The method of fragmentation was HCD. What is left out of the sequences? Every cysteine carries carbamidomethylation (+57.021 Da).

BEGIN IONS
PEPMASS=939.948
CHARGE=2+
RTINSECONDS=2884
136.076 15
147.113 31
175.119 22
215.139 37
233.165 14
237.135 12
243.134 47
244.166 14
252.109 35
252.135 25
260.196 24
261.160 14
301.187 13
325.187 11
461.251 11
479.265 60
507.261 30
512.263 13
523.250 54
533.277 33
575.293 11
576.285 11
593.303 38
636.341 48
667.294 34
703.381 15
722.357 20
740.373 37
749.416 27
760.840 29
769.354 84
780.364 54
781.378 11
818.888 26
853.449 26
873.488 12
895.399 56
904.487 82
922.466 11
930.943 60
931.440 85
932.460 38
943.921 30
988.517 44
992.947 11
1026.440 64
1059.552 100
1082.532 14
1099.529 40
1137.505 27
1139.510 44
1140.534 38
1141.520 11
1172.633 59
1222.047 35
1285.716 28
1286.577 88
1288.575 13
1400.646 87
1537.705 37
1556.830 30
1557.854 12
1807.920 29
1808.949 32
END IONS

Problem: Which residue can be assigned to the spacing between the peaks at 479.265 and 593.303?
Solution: The peaks are 114.038 apart, matching asparagine (N) with residue mass 114.043.

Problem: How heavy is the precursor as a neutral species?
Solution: The value is 1877.881 Da, the product of (m/z − 1.00728) and 2.

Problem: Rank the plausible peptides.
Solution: ELVHNFLMDLCCSLK
Confidence: high, 99%

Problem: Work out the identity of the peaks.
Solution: 147.11 -> y1 | 260.20 -> y2 | 507.26 -> y4 | 667.29 -> y5 | 780.36 -> y6 | 895.40 -> y7 | 1026.44 -> y8 | 1139.51 -> y9 | 1286.58 -> y10 | 1400.65 -> y11 | 1537.71 -> y12 | 769.35 -> y12++ | 818.89 -> y13++ | 243.13 -> b2 | 479.27 -> b4 | 593.30 -> b5 | 740.37 -> b6 | 853.45 -> b7 | 1099.53 -> b9 | 760.84 -> y12-NH3++ | 461.25 -> b4-H2O | 575.29 -> b5-H2O | 576.29 -> b5-NH3 | 722.36 -> b6-H2O | 215.14 -> a2 | 930.94 -> precursor-H2O++ | 931.44 -> precursor-NH3++ | 233.17 -> int. FL-CO | 237.14 -> int. VH | 252.11 -> int. HN | 261.16 -> int. FL | 512.26 -> int. HNFL

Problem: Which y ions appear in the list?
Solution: y1, y2, y4, y5, y6, y7, y8, y9, y10, y11, y12 and y13.

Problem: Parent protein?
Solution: Nucleolar pre-ribosomal-associated protein 1 (URB1, O60287), residues 305 to 319.

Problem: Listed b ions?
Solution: b2, b4, b5, b6, b7 and b9.

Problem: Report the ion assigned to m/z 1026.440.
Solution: That peak, m/z 1026.440, is y8: the last 8 residues (MDLCCSLK), charge 1+.